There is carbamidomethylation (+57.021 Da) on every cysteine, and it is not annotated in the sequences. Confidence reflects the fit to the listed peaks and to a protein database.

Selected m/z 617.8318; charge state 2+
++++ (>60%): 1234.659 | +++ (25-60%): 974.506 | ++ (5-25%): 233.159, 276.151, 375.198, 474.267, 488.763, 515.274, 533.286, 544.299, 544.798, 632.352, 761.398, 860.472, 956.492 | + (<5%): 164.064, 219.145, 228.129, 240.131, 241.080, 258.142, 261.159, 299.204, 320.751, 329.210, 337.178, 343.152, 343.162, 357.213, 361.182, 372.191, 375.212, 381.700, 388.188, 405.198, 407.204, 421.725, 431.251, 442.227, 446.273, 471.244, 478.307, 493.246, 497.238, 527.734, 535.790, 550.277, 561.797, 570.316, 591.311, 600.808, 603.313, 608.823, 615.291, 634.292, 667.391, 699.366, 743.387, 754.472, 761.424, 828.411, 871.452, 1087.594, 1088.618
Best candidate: FLNVEVKEEK 0.99
Chemical formula: C56H91N13O18; Backbone bonds with an ion: 8 of 9; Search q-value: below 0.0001; Precursor neutral mass: 1233.649 Da; Residues whose order the peaks leave open: E9-K10
Ions assigned:
a2 233.159
y2-H2O 258.142
b2 261.159
y2 276.151
internal-EVK 357.213
y6-H2O++ 372.191
b3 375.198
y3 405.198
y7-H2O++ 421.725
internal-NVEV 442.227
a4 446.273
b4 474.267
y4-H2O 515.274
y4 533.286
b9-H2O++ 535.790
y9++ 544.299
y9++ iso1 544.798
b5 603.313
precursor-H2O++ 608.823
y5 632.352
y6-H2O 743.387
y6 761.398
y7 860.472
y8-H2O 956.492
y8 974.506
y9 1087.594
precursor 1234.659

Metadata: Peptides were generated by digestion with trypsin.